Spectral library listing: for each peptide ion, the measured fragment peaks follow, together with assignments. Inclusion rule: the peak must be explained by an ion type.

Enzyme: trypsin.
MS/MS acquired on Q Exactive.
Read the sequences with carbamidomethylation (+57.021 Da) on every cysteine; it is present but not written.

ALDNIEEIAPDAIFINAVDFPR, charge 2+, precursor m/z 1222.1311
175.119 23 y1
185.128 15 b2
200.139 12 internal NI-CO
228.134 12 internal NI
230.077 15 internal DN
272.171 17 y2
343.161 15 internal LDN
372.176 26 internal IEE
397.171 24 b4-NH3
414.199 55 b4
419.240 218 y3
456.247 17 internal LDNI
486.220 13 internal NIEE
510.259 20 b5-NH3
527.281 45 b5
534.269 44 y4
704.376 25 y6
768.339 51 b7-NH3
785.367 57 b7
818.414 28 y7
931.502 16 y8
1078.568 102 y9
1191.645 22 y10
1262.689 211 y11
1377.704 25 y12
1474.771 999 y13
1545.808 582 y14
1658.896 186 y15
1770.887 21 y16-NH3
1787.919 56 y16
1916.969 179 y17
Confidence in the match: 99%